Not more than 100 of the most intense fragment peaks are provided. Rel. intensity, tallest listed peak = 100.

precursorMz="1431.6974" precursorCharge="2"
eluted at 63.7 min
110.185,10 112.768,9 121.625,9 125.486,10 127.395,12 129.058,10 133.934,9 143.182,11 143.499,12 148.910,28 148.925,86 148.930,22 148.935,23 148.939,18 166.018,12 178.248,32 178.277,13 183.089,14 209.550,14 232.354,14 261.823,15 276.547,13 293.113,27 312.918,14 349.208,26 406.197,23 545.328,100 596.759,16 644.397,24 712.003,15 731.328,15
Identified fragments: y3 +TTK (349.21); y5 +PV (545.33); y6 +V (644.40); b2 +YE (293.11); b3 +I (406.20)
ID: YEIYVQAWDAAETYADMVVVPVTTK
Est. probability: 60%
Close rivals: none in contention
Observed mass: 2861.380 Da

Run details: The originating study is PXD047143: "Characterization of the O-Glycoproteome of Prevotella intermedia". Sample origin: Prevotella intermedia ATCC 25611 = DSM 20706. Experimental condition: strain: ATCC 25611. The sample was digested using trypsin. The measurements were made on Orbitrap Fusion Lumos.